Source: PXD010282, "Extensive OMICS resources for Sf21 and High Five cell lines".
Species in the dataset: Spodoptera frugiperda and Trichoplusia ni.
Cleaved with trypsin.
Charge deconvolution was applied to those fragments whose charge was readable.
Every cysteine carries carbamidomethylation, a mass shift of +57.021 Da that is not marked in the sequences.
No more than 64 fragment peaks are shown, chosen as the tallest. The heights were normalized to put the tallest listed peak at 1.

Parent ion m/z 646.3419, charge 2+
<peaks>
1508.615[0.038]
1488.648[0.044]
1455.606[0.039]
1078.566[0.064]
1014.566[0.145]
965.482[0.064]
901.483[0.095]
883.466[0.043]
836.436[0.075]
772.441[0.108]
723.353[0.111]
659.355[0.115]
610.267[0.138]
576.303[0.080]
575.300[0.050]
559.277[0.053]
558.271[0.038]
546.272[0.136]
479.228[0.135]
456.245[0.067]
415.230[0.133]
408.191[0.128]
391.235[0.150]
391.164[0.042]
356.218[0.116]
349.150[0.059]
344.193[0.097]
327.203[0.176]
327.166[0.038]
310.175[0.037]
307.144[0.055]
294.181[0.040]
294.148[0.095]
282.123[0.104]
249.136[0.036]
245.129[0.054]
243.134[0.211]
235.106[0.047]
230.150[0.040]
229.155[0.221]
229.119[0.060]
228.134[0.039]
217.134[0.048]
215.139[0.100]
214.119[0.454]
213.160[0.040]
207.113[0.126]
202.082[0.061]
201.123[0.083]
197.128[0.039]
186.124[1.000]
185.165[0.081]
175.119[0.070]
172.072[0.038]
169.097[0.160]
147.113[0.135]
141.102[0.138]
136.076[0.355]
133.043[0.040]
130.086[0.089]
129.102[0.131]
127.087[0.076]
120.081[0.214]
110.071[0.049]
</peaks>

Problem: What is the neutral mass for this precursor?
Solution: The expression (m/z − 1.00728) × 2 evaluates to 1290.669 Da.

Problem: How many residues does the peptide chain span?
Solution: 11 residues in total.

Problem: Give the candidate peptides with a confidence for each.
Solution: NVLELLMANM[+15.9949]K
Probability: 99%
Other contenders: none

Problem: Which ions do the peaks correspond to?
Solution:
* 129.10 = y1-H2O
* 130.09 = y1-NH3
* 147.11 = y1
* 186.12 = a2
* 214.12 = b2
* 230.15 = y2-CH4SO
* 294.15 = y2
* 310.18 = b3-NH3
* 327.20 = b3
* 344.19 = y3-CH4SO
* 356.22 = internal LEL
* 391.16 = y3-NH3
* 408.19 = y3
* 415.23 = y4-CH4SO
* 456.25 = b4
* 479.23 = y4
* 546.27 = y5-CH4SO
* 610.27 = y5
* 659.36 = y6-CH4SO
* 723.35 = y6
* 772.44 = y7-CH4SO
* 836.44 = y7
* 901.48 = y8-CH4SO
* 965.48 = y8
* 1014.57 = y9-CH4SO
* 1078.57 = y9

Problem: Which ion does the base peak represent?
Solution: m/z 186.124 = a2; the first 2 residues (NV), charge 1+, minus CO.

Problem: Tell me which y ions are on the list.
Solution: y1, y2, y3, y4, y5, y6, y7, y8 and y9.

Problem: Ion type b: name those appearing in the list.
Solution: b2, b3 and b4.

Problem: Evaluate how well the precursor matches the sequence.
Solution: The deviation from the calculated m/z of 646.3411 is +1.3 ppm.